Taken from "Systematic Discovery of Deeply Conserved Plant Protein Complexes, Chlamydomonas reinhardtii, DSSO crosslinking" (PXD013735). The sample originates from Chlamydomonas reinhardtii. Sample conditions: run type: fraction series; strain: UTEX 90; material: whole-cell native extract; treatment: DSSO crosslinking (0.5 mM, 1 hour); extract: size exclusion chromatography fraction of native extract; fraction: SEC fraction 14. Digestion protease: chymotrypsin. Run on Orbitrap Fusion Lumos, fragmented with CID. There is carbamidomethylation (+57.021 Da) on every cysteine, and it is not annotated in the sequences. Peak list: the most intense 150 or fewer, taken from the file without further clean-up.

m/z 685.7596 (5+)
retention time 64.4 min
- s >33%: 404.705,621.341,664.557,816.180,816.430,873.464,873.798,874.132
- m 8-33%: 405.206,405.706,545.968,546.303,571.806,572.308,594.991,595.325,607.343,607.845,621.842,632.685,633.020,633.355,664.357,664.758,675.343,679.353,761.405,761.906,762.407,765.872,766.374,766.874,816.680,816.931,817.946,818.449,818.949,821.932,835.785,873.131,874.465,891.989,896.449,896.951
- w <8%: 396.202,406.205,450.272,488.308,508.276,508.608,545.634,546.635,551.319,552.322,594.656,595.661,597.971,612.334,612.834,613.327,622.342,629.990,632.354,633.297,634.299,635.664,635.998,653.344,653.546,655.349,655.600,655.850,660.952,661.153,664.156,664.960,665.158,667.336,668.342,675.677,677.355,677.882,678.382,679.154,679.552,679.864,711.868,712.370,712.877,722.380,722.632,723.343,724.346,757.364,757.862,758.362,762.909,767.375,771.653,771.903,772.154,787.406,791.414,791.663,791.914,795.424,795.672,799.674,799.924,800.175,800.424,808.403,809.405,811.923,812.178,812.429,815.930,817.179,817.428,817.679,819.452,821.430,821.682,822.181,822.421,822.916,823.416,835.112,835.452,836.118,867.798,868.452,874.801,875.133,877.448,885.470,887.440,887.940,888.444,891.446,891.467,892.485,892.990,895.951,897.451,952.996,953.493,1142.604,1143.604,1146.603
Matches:
1. AGRVEQGVVKPGDEVIFLPTHTTANPCTGKVF - very likely
Molecular formula: C152H242N42O46S
Theoretical neutral mass: 3423.7609 Da
Mass error: +0.2 ppm
Bonds covered: 9 of 31
Order taken from the database: A1-E14, P19-A24, P26-C27, G29-F32
Ions assigned: [(404.705, "y(7)++"), (405.206, "y(7)++ M+1"), (405.706, "y(7)++ M+2"), (406.205, "y(7)++ M+3"), (450.272, "y(4)"), (545.634, "b(16)+++"), (545.968, "b(16)+++ M+1"), (546.303, "b(16)+++ M+2"), (546.635, "b(16)+++ M+3"), (551.319, "y(5)"), (552.322, "y(5) M+1"), (594.656, "b(17)+++"), (632.354, "b(18)+++"), (711.868, "b(14)++"), (712.370, "b(14)++ M+1"), (712.877, "b(14)++ M+2"), (757.364, "y(14)-NH3++"), (757.862, "y(14)-NH3++ M+1"), (758.362, "y(14)-NH3++ M+2"), (761.405, "b(15)++"), (761.906, "b(15)++ M+1"), (762.407, "b(15)++ M+2"), (762.909, "b(15)++ M+3"), (765.872, "y(14)++"), (808.403, "y(7)"), (809.405, "y(7) M+1"), (817.946, "b(16)++"), (818.449, "b(16)++ M+1"), (818.949, "b(16)++ M+2"), (819.452, "b(16)++ M+3"), (822.421, "y(15)++"), (822.916, "y(15)++ M+1"), (823.416, "y(15)++ M+2"), (835.112, "b(24)+++"), (835.452, "b(24)+++ M+1"), (835.785, "b(24)+++ M+2"), (836.118, "b(24)+++ M+3"), (873.131, "b(25)+++"), (887.440, "y(16)-NH3++"), (895.951, "y(16)++")]